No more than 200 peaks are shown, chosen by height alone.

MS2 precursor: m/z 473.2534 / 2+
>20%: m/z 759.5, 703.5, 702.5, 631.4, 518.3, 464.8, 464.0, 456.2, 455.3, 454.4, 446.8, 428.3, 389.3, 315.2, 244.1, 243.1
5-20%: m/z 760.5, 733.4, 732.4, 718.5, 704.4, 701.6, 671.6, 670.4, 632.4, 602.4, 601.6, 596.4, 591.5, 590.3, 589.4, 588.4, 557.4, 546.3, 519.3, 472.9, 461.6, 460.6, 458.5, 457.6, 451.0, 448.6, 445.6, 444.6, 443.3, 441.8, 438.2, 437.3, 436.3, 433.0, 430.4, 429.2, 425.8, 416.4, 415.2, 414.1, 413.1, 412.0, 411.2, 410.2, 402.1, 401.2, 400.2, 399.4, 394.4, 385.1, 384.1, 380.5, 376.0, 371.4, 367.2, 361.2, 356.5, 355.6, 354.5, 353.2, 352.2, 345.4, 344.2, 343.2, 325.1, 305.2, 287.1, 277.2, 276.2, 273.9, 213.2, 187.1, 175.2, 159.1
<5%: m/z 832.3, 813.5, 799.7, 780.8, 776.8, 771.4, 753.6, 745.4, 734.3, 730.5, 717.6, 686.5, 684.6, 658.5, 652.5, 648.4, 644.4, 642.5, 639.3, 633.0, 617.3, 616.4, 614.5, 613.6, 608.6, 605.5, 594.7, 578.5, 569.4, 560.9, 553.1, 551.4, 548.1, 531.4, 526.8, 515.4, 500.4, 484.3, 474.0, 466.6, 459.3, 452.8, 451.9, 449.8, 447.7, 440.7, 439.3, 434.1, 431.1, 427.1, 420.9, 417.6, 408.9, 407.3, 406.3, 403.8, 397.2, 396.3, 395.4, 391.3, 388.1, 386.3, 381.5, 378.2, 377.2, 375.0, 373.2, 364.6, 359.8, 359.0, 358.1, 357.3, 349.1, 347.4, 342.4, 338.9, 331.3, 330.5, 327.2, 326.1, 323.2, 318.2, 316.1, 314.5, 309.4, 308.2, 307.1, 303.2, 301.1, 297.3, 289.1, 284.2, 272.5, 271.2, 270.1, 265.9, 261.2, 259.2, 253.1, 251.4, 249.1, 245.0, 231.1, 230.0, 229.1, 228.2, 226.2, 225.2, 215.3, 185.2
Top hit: DAGALELTR
Confidence in the match: secure
Modifications: none; Elemental formula: C39H68N12O15; Theoretical neutral mass: 944.4927 Da; Matched intensity: 34%; Source protein: Carbohydrate diacid regulator (SAMN02745229_02065, A0A1M5Z8H9); Position in protein: 154-162; Measured neutral mass: 944.492 Da; Residues whose order the peaks leave open: D1-A2
Peak identities: 175.2: y1 | 187.1: b2 | 244.1: b3 | 276.2: y2 | 315.2: b4 | 380.5: y7^2 | 389.3: y3 | 428.3: b5 | 429.2: b5 iso1 | 464.0: precursor-H2O^2 | 518.3: y4 | 519.3: y4 iso1 | 557.4: b6 | 631.4: y5 | 632.4: y5 iso1 | 670.4: b7 | 702.5: y6 | 759.5: y7 | 760.5: y7 iso1

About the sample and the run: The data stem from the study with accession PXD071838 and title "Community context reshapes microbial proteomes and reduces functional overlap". Seven gut bacterial species were grown in YCFA medium with wheat straw fiber or fructose as single cultures, pairwise cultures and four-member consortia to test how community partners reshape each species' proteome. Cell pellets and culture supernatants were profiled by GeLC-MS/MS or fractionated shotgun proteomics. For digestion, trypsin was used. Which fragmentation method? CID. Fragment m/z values are accurate only to about 0.5.